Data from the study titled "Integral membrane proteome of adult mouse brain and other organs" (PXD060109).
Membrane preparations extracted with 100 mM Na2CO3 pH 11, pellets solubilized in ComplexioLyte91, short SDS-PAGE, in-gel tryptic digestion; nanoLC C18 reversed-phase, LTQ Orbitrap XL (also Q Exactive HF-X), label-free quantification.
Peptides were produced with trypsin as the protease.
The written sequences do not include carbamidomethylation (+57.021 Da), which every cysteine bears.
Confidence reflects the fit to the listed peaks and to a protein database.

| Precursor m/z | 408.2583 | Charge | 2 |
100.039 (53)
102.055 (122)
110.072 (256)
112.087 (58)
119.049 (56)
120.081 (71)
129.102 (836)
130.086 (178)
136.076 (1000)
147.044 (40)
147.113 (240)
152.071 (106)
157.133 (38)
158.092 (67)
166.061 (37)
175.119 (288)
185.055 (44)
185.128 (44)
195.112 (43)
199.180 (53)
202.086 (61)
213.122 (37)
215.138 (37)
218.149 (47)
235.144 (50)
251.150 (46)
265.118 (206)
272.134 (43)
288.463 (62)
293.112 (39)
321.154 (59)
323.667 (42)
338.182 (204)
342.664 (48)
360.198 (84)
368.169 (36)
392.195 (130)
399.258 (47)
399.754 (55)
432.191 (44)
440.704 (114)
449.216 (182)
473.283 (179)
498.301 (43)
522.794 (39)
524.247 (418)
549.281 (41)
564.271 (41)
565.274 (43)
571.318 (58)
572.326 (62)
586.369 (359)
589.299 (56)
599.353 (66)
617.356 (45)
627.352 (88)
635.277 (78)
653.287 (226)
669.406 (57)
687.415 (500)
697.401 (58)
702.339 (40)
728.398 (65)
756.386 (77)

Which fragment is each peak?
y(1) +R 175.119, y(3) +AN 360.198, y(4) +L 473.283, y(5) +L 586.369, y(6) +T 687.415, y(1)-NH3 158.092, y(2)-NH3 272.134, y(6)-H2O 669.406, b(2)-NH3 213.122, int. TLLA 399.258, R-NH3 immonium 112.087

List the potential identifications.
KTLLANR
Match confidence: very high
Runners-up: none in contention

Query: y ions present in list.
y1, y3, y4, y5 and y6.

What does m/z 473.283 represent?
The peak at m/z 473.283 comes from y(4), that is, the last 4 residues (LANR), charge 1+.

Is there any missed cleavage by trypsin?
The missed-cleavage count is 1, with no cut after K1.

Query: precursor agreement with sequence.
Error -0.5 ppm vs. calculated m/z 408.2585.